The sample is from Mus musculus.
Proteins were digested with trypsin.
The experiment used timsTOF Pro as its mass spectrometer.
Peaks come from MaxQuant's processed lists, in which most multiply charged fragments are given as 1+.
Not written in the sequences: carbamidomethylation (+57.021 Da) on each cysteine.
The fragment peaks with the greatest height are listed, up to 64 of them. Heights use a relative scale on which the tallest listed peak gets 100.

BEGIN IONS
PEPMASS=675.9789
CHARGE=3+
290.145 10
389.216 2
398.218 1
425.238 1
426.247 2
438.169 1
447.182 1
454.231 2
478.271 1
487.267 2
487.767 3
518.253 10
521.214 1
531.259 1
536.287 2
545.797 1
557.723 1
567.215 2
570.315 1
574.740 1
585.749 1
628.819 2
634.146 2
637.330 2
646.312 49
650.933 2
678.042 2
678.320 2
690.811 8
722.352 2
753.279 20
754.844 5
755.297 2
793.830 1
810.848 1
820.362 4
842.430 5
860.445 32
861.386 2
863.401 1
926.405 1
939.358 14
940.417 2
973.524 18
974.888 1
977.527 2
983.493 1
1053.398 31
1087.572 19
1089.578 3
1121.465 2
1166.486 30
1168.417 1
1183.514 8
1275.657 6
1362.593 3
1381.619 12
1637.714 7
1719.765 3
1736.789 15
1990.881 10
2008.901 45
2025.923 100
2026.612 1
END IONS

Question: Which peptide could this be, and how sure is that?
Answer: HDNAEDAWNLK(+86.04)QEVDR
Assignment confidence: 0.90

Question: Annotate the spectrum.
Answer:
m/z 2025.923: precursor
m/z 646.312: y5
m/z 860.445: y6
m/z 1053.398: b9
m/z 1166.486: b10
m/z 753.279: b7
m/z 1087.572: y8
m/z 973.524: y7
m/z 1736.789: b14
m/z 939.358: b8
m/z 518.253: y4
m/z 290.145: y2
m/z 690.811: b11^2
m/z 1637.714: b13
m/z 842.430: y6-18
m/z 754.844: b12^2
m/z 1362.593: b11-18
m/z 1719.765: b14-17
m/z 389.216: y3
m/z 487.267: y7^2
m/z 637.330: y9^2
m/z 628.819: y9-17^2
m/z 567.215: b5
m/z 926.405: b15^2
m/z 810.848: b13-17^2
m/z 574.740: b10-18^2
m/z 438.169: b4